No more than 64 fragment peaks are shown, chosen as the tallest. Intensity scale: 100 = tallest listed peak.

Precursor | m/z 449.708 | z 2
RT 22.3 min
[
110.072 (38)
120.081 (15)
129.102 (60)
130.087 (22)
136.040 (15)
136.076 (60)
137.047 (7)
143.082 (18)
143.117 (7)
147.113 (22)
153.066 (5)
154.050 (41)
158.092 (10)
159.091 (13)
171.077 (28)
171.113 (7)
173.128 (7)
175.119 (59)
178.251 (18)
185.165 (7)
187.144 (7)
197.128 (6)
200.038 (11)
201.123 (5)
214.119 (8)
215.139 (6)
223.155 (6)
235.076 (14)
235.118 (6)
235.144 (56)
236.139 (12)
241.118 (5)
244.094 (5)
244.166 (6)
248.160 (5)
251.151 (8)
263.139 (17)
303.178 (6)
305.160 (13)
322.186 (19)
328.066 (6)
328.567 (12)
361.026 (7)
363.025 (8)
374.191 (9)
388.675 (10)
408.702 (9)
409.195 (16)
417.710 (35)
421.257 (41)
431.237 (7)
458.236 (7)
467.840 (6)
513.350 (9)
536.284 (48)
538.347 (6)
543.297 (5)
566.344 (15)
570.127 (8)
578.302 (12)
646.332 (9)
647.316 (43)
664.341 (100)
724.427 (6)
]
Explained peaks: 175.119 [y1], 322.186 [y2], 421.257 [y3], 536.284 [y4], 664.341 [y5], 235.076 [b2], 158.092 [y1-NH3], 305.160 [y2-NH3], 646.332 [y5-H2O], 647.316 [y5-NH3], 171.077 [b2-CH4SO], 417.710 [precursor-CH4SO++], 120.081 [Imm-F]
ID: SM[Oxidation]QDVFR (99%)
PTMs: oxidation on M2
Chemical formula: C37H59N11O13S
Calculated mass: 897.4015 Da
Cleavages seen: 5 of 6
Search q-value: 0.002
Observed mass: 897.401 Da
Residues whose order the peaks leave open: S1-M2

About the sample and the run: The material is from Moorella thermoacetica ATCC 39073. Sample details: strain: ATCC 39073. Proteins were subjected to digestion with trypsin. Instrument and fragmentation method: Orbitrap Fusion Lumos, HCD.